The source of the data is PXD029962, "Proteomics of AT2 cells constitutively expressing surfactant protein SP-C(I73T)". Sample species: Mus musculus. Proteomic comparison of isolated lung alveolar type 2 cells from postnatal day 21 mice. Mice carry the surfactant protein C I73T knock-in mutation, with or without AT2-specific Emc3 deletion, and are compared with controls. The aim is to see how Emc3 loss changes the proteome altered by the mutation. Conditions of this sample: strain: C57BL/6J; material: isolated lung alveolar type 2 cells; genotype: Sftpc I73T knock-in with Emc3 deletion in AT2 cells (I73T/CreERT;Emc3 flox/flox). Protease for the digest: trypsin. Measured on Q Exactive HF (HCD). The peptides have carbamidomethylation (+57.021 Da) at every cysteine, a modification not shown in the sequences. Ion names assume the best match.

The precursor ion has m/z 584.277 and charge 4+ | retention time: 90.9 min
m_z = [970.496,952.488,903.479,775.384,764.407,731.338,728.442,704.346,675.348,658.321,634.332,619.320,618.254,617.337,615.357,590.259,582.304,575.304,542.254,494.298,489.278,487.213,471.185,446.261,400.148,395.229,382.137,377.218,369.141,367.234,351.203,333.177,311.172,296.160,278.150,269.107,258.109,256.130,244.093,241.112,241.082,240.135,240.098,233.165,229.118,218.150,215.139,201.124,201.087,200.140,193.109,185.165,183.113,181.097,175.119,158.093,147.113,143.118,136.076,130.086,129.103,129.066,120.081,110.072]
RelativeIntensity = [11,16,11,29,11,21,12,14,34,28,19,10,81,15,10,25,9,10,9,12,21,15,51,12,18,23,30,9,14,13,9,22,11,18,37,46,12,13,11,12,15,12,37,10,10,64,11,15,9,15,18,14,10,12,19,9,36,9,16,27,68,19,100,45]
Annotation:
147.113 → y1
218.150 → y2
333.177 → y3
446.261 → y4
575.304 → y5
704.346 → y6
775.384 → y7
903.479 → y8
269.107 → b2
400.148 → b3
471.185 → b4
618.254 → b5
731.338 → b6
129.103 → y1-H2O
130.086 → y1-NH3
200.140 → y2-H2O
201.124 → y2-NH3
382.137 → b3-H2O
241.112 → a2
590.259 → a5
201.087 → internal EA
229.118 → internal ID
240.098 → internal EQ-H2O
244.093 → internal NE
258.109 → internal EQ
110.072 → imm H
120.081 → imm F
Potential peptides:
  HMMAFIEQEANEKAEEIDAK [99%]
Bond coverage: 13 of 19
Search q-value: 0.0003